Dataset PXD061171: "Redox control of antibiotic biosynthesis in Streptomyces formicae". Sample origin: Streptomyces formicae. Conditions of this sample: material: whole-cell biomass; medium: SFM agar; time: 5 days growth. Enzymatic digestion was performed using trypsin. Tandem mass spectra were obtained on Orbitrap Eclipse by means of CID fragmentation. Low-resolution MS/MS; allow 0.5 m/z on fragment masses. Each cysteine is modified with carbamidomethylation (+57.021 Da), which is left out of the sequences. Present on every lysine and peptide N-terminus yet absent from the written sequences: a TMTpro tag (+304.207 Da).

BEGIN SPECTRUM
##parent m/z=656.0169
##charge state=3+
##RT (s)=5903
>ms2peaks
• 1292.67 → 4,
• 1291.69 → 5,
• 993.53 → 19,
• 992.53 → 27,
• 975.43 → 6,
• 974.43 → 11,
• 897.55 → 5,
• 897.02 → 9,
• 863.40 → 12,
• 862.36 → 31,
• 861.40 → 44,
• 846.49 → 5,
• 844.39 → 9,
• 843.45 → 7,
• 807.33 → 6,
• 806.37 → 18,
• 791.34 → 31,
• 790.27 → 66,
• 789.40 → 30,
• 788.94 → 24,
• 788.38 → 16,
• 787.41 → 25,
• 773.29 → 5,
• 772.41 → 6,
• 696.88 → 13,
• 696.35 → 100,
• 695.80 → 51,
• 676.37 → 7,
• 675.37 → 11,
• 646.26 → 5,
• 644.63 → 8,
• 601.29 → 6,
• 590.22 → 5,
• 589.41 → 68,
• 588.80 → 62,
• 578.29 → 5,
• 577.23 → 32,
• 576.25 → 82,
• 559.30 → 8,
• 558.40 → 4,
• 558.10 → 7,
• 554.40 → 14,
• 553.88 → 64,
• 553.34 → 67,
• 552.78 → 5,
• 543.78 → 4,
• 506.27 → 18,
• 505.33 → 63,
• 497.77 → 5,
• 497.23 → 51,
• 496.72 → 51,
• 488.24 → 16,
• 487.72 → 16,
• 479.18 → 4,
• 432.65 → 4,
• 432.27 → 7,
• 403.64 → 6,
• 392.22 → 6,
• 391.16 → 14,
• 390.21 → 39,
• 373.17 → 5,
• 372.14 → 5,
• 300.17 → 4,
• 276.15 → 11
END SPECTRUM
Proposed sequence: SIPGFGELADVWNTR (prob. 99%)
Modified residues: only the fixed ones
Molecular formula: C83[13C]7H137N21[15N]2O26
Precursor error: +0.4 ppm
Explained intensity: 65%
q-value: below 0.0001
From protein: Enoyl-[acyl-carrier-protein] reductase [NADH] (KY5_1719c, A0A291Q5H1)
Residues: 195-209
Taxon: Streptomyces formicae
Order not shown by the fragments: S1-I2, P3-F5, G6-E7, T14-R15
Peak annotations: y2 = 276.15 | y3-H2O = 372.14 | y3-NH3 = 373.17 | y3 = 390.21 | y3 13C = 391.16 | y8 2+ or b7-H2O 2+ = 487.72 | b7 2+ = 496.72 | b2 = 505.33 | b2 13C = 506.27 | b8 2+ = 553.34 | y4-NH3 = 559.30 | y4 = 576.25 | y4 13C = 577.23 | b9 2+ = 588.80 | y5 = 675.37 | b11 2+ = 696.35 | y6-H2O = 772.41 | b12 2+ = 788.94 | y6 = 790.27 | y6 13C = 791.34 | b5 = 806.37 | b5 13C = 807.33 | y7-H2O = 843.45 | y7-NH3 = 844.39 | y7 = 861.40 | y7 13C = 862.36 | y8 = 974.43 | y8 13C = 975.43 | b7 = 992.53 | b7 13C = 993.53 | b10 = 1291.69 | b10 13C = 1292.67